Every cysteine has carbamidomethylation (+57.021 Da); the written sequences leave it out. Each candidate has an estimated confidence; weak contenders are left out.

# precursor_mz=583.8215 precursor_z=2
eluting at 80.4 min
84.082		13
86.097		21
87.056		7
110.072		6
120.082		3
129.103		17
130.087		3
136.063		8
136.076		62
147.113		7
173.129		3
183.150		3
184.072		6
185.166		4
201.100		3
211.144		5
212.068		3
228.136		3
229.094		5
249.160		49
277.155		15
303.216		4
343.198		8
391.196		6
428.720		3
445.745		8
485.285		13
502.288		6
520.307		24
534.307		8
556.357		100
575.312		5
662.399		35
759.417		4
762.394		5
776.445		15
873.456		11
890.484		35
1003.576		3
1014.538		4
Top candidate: YLNNPYVRK
Confidence in the match: confident
Could also be: n/a
Formula: C54H83N15O14; Calculated monoisotopic mass: 1165.6244 Da; Precursor error: +3.5 ppm; Matched intensity: 62%; Organism: Homo sapiens; Stretches of unproven order: P5-V7
Peak identities: imm. K-NH3 at 84.082, imm. L/I at 86.097, imm. N at 87.056, y1-H2O at 129.103, y1-NH3 at 130.087, imm. Y at 136.076, y1 at 147.113, int NN-CO at 201.100, int LN at 228.136, int NN at 229.094, a2 at 249.160, b2 at 277.155, y2 at 303.216, b3 at 391.196, y7 2+ at 445.745, y8 2+ at 502.288, parent-NH3 2+ at 575.312, y5 at 662.399, y6-NH3 at 759.417, y6 at 776.445, y7-NH3 at 873.456, y7 at 890.484, y8 at 1003.576

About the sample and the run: The sample was prepared from Homo sapiens. Conditions of this sample: material: glioblastoma cell line cells. Ion dissociation was performed by HCD.